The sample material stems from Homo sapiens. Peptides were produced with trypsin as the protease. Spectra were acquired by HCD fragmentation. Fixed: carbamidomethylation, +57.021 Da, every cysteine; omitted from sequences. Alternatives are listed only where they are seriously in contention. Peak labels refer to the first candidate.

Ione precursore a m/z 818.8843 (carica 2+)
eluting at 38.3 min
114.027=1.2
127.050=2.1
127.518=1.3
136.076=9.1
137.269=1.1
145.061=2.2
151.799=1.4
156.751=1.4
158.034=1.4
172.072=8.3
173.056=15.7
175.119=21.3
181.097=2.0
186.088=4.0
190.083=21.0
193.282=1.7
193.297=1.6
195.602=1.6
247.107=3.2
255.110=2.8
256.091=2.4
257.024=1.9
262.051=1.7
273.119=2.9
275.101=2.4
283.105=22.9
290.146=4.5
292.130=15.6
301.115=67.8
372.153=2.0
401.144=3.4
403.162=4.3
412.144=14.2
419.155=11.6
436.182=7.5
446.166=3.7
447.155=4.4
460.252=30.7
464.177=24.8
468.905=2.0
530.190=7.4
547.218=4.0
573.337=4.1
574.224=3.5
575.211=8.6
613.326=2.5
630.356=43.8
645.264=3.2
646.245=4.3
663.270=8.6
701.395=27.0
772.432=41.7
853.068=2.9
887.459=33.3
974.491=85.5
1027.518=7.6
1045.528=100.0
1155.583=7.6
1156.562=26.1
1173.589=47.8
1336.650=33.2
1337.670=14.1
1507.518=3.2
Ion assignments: y1 +R = 175.12, y2 +D = 290.15, y4 +GL = 460.25, y5 +L = 573.34, y6 +G = 630.36, y7 +A = 701.40, y8 +A = 772.43, y9 +D = 887.46, y10 +S = 974.49, y11 +A = 1045.53, y12 +Q = 1173.59, y13 +Y = 1336.65, b2 +N[Deamidated]G = 173.06, b3 +Q = 301.12, b4 +Y = 464.18, b6 +QA = 663.27, y6-17 = 613.33, y11-18 = 1027.52, y12-18 = 1155.58, y12-17 = 1156.56, b3-18 = 283.11, b4-18 = 446.17, b4-17 = 447.16, b5-18 = 574.22, b5-17 = 575.21, b6-18 = 645.26, b6-17 = 646.25, a2 = 145.06, a3 = 273.12, a4 = 436.18, int(GQ) = 186.09, int(QY) = 292.13, imm Y = 136.08
Best match: N[Deamidated]GQYQASDAAGLGLDR
Reliability: 85%
Not ruled out: NGQ[Deamidated]YQASDAAGLGLDR (10%)
Localization is not certain.
PTMs: deamidation on N1
Protein: Chondroitin sulfate N-acetylgalactosaminyltransferase 1 (CSGALNACT1, Q8TDX6)
Protein positions: 95-110
Taxon: Homo sapiens
Precursor neutral mass: 1635.754 Da